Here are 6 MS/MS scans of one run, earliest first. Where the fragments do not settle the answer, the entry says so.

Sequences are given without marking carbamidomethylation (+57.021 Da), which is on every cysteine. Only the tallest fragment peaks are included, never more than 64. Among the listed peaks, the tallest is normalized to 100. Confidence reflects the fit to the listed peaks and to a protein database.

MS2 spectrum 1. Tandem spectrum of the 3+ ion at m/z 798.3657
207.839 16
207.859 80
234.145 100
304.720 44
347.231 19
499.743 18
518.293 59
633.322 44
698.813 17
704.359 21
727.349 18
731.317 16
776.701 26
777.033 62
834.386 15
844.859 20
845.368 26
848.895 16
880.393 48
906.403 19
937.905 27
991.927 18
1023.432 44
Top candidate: RQAQQDRDEM[+15.9949]ADEVAN[+0.9840]GNLSK at M+1 [75%]
Explained peaks: y2 at 234.145 | y3 at 347.231 | b8(2+) at 499.743 | y5 at 518.293 | y6 at 633.322 | y7 at 704.359 | b6 at 727.349 | parent-64(3+) at 776.701 | parent-64(3+) isotope at 777.033 | b14(2+) at 844.859 | b14(2+) isotope at 845.368 | b15(2+) at 880.393 | b16(2+) at 937.905 | b18(2+) at 1023.432

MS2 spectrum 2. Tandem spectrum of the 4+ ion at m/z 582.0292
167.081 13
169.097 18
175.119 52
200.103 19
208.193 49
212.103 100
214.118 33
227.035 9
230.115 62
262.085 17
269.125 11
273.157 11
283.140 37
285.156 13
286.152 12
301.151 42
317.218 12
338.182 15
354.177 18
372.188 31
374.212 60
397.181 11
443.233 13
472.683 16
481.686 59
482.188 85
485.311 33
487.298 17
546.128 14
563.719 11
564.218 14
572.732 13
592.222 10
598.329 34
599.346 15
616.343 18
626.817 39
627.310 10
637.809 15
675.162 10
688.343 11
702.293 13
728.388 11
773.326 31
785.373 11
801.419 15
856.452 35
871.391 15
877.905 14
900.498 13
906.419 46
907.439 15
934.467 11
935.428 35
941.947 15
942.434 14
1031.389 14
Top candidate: not identified

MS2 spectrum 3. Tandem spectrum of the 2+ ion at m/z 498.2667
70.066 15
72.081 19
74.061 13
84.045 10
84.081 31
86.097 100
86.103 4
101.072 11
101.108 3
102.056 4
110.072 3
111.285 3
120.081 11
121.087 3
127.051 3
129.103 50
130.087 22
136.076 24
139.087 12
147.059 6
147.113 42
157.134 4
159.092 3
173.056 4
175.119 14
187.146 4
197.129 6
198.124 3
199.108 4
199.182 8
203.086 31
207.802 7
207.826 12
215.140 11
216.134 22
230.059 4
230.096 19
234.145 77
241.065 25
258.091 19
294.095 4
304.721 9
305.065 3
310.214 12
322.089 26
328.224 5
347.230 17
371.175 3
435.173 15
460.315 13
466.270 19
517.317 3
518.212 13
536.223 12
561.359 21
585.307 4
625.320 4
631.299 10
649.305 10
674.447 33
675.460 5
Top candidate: [+43.0058]-MM[+15.9949]LTLISK [45%]; else [+43.0058]-M[+15.9949]MLTLISK [40%]
Explained peaks for the leading candidate: T immonium at 74.061 | K-17 immonium at 84.081 | L/I immonium at 86.097 | K immonium at 101.108 | y1-18 at 129.103 | y1-17 at 130.087 | a1 at 147.059 | y1 at 147.113 | LT-28 internal at 187.146 | LT-18 internal at 197.129 | LT internal at 215.140 | y2-18 at 216.134 | y2 at 234.145 | b2-64 at 258.091 | a2 at 294.095 | LTL-18 internal at 310.214 | b2 at 322.089 | LTL internal at 328.224 | y3 at 347.230 | b3-64 at 371.175 | b3 at 435.173 | y4 at 460.315 | parent-64(2+) at 466.270 | b4-18 at 518.212 | b4 at 536.223 | y5 at 561.359 | b5-64 at 585.307 | b5-18 at 631.299 | b5 at 649.305 | y6 at 674.447

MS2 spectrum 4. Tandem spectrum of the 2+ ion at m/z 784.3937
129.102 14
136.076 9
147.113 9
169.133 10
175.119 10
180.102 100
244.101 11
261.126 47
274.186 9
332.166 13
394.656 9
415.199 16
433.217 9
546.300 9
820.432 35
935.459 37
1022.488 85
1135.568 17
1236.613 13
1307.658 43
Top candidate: LM[+15.9949]ATLSN[+0.9840]TNPSFVR [98%]
Calculated monoisotopic mass: 1566.7712 Da
Mass error: +1.1 ppm
Share of listed intensity explained: 68%
Explained peaks: y1 at 175.119 | b2 at 261.126 | y2 at 274.186 | b3 at 332.166 | b4-18 at 415.199 | b4 at 433.217 | b5 at 546.300 | y7 at 820.432 | y8 at 935.459 | y9 at 1022.488 | y10 at 1135.568 | y11 at 1236.613 | y12 at 1307.658

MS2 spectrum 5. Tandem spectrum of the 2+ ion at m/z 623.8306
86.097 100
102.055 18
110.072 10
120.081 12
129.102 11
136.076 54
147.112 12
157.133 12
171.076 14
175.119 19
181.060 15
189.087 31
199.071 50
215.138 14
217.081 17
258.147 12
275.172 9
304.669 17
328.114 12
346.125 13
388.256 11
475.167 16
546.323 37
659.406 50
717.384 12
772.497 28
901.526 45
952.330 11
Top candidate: [+42.0106]-SSEELLSALQK [90%]
Calculated monoisotopic mass: 1245.6452 Da
Mass error: +1.1 ppm
Share of listed intensity explained: 71%
Explained peaks: L/I immonium at 86.097 | a1 at 102.055 | y1-18 at 129.102 | y1 at 147.112 | a2 at 189.087 | b2-18 at 199.071 | b2 at 217.081 | y2-17 at 258.147 | y2 at 275.172 | b3-18 at 328.114 | b3 at 346.125 | y3 at 388.256 | b4 at 475.167 | y5 at 546.323 | y6 at 659.406 | y7 at 772.497 | y8 at 901.526

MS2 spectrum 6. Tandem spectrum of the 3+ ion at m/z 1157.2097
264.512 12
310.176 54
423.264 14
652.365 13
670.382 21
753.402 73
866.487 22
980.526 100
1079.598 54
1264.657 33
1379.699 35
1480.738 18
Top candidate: SLVEQLLSGEGGEESGGDNETDGQVNLGCLLYK at M+2 [85%]; else SLVEQLLSGEGGEESGGDN[+0.9840]ETDGQVNLGCLLYK at M+1 [5%]
Calculated monoisotopic mass: 3466.6046 Da
Share of listed intensity explained: 97%
Explained peaks for the leading candidate: y2 at 310.176 | y3 at 423.264 | b6-18 at 652.365 | b6 at 670.382 | y6 at 753.402 | y7 at 866.487 | y8 at 980.526 | y9 at 1079.598 | y11 at 1264.657 | y12 at 1379.699 | y13 at 1480.738

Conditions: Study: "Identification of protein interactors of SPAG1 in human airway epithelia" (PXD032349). The sample originates from Homo sapiens. SPAG1 immunoprecipitates were run briefly into SDS-PAGE, reduced, alkylated and digested with trypsin in gel, then desalted on C18. They were analysed by nanoLC (C18, 120 min) on a Q Exactive HF with data-dependent top-15 HCD. Protease: trypsin. These are HCD spectra acquired on Q Exactive HF.